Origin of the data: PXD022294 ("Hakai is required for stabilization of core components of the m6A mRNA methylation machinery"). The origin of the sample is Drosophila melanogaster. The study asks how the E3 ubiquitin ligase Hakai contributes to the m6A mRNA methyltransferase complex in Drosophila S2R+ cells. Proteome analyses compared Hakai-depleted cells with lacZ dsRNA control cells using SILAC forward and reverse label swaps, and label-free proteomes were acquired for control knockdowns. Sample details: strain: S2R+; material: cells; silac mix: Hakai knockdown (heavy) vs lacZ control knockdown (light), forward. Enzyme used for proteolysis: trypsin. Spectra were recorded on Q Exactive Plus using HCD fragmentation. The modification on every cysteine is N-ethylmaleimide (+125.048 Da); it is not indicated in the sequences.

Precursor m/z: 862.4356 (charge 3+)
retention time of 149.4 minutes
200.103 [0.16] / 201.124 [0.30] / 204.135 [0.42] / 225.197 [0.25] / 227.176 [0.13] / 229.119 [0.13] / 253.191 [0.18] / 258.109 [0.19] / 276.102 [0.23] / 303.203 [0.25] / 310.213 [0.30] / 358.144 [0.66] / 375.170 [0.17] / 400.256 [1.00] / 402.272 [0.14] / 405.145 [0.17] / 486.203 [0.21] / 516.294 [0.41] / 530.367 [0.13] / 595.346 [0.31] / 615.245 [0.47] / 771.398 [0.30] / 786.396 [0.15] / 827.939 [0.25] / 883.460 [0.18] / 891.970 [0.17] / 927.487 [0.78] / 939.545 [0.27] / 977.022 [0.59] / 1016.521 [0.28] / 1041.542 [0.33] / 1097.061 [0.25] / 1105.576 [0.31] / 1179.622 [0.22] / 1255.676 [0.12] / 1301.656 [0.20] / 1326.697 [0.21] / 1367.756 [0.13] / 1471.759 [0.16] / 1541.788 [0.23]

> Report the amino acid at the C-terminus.
Residue: lysine (K).

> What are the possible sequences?
1. EVM[Oxidation]QEVAQLSQFDEELYKVVGK (prob. 99%)

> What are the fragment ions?
200.10 internal AQ | 201.12 a2 | 204.14 y2 | 229.12 b2 | 258.11 internal QE | 276.10 internal M[Oxidation]Q | 303.20 y3 | 358.14 b3-H2O | 375.17 internal VM[Oxidation]Q | 402.27 y4 | 405.15 internal M[Oxidation]QE | 486.20 b4-H2O | 530.37 y5 | 615.25 b5-H2O | 771.40 y13^2 | 786.40 y20^3 | 827.94 y14^2 | 883.46 y15-NH3^2 | 891.97 y15^2 | 927.49 y16^2 | 977.02 y17^2 | 1041.54 y18^2 | 1097.06 y19-NH3^2 | 1105.58 y19^2 | 1179.62 y10 | 1326.70 y11 | 1541.79 y13